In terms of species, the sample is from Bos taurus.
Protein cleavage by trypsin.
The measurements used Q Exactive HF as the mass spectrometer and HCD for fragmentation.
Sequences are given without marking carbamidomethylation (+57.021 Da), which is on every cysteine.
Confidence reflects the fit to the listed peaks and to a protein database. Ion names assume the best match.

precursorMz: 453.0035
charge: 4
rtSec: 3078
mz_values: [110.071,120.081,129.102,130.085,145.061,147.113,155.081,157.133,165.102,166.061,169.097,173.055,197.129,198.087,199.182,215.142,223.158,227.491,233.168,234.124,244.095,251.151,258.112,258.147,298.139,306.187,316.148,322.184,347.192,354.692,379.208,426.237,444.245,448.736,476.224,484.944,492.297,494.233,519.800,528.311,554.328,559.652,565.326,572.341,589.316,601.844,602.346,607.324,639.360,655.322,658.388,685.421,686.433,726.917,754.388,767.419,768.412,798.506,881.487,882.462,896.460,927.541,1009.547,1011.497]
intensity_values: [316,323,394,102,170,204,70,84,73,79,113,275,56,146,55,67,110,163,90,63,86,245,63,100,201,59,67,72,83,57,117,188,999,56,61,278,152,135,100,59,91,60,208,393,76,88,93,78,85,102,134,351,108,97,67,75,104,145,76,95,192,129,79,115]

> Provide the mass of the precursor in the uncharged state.
1807.985 Da, where the mass equals 4 times (m/z − 1.00728).

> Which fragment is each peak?
147.113 = y1; 347.192 = y3; 444.245 = y4; 572.341 = y5; 685.421 = y6; 798.506 = y7; 927.541 = y8; 528.311 = y9^2; 601.844 = y10^2; 658.388 = y11^2; 726.917 = y12^2; 484.944 = y12^3; 565.326 = y15^3; 173.055 = b2; 244.095 = b3; 494.233 = b5; 607.324 = b6; 754.388 = b7; 882.462 = b8; 1011.497 = b9; 767.419 = b14^2; 129.102 = y1-H2O; 130.085 = y1-NH3; 258.147 = y2-H2O; 426.237 = y4-H2O; 554.328 = y5-H2O; 519.800 = y9-NH3^2; 476.224 = b5-H2O; 589.316 = b6-H2O; 145.061 = a2; 169.097 = int(PA); 251.151 = int(IH); 298.139 = int(PAE); 379.208 = int(GAIH); 110.071 = imm H; 120.081 = imm F; 602.346 = y10^2 isotope

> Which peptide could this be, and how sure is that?
1) N[+0.9840]GAIHIFQEIIKPAEK [confident]

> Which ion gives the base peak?
At m/z 444.245 the ion is y4, which denotes the last 4 residues (PAEK), charge 1+.

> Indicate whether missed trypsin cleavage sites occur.
There are none.

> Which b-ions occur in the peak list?
b2, b3, b5, b6, b7, b8, b9 and b14.

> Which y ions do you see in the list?
y1, y3, y4, y5, y6, y7, y8, y9, y10, y11, y12 and y15.